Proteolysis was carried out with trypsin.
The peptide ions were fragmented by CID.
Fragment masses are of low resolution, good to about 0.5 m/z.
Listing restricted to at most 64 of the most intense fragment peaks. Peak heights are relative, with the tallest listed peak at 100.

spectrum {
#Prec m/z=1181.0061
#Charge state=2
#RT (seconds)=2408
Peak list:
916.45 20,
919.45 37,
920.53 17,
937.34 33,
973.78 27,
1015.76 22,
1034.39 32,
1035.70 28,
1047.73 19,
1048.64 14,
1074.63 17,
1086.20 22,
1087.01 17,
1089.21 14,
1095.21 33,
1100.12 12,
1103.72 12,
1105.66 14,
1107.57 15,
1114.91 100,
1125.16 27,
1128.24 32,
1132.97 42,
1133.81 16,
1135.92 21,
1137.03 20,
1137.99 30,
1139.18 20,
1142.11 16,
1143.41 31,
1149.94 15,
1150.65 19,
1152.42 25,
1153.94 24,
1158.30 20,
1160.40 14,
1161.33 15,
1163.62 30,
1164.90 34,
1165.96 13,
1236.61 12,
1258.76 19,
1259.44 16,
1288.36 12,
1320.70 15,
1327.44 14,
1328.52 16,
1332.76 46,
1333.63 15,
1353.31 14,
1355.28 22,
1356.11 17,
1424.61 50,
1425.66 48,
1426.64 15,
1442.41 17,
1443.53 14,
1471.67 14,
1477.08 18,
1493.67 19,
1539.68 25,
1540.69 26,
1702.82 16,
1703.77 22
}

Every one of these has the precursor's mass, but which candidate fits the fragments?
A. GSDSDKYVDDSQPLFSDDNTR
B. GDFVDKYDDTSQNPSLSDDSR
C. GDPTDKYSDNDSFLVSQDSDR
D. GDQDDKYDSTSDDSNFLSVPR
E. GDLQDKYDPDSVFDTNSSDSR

Best fit: D

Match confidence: 99%
Assignments: 919.45 y8, 1034.39 y9, 1236.61 y11, 1424.61 y13, 1539.68 y14, 1702.82 y15, 1095.21 y19++, 1152.42 y20++, 937.34 b8, 1327.44 b12, 1442.41 b13, 920.53 y8 iso1, 1425.66 y13 iso1, 1443.53 b13 iso1, 1540.69 y14 iso1